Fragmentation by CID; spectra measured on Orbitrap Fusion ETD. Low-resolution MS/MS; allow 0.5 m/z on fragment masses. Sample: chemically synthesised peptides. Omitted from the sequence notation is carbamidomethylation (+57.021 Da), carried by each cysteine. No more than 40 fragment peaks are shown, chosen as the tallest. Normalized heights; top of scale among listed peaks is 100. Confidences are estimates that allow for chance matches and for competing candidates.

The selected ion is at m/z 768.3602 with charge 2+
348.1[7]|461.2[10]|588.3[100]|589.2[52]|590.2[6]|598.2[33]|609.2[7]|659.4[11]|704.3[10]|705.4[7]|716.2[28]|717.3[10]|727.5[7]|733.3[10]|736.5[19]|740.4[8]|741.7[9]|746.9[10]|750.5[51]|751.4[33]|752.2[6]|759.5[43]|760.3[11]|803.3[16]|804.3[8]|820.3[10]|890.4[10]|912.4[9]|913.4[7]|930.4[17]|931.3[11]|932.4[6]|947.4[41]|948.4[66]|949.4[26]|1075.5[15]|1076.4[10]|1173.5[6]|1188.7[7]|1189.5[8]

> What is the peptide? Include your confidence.
M(+15.99)AELQGSSGAPQTSR 99%

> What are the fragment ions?
588.3,y5
659.4,y6
803.3,y8
890.4,y9
947.4,y10
1075.5,y11
1188.7,y12
348.1,b3
461.2,b4
733.3,b7
820.3,b8
948.4,b10
1173.5,b12
716.2,y7 or b7-NH3
930.4,b10-H2O or y10-NH3
759.5,prec-H2O++
804.3,y8 M+1
949.4,b10 M+1
1076.4,y11 M+1

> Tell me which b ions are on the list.
b3, b4, b7, b8, b10 and b12.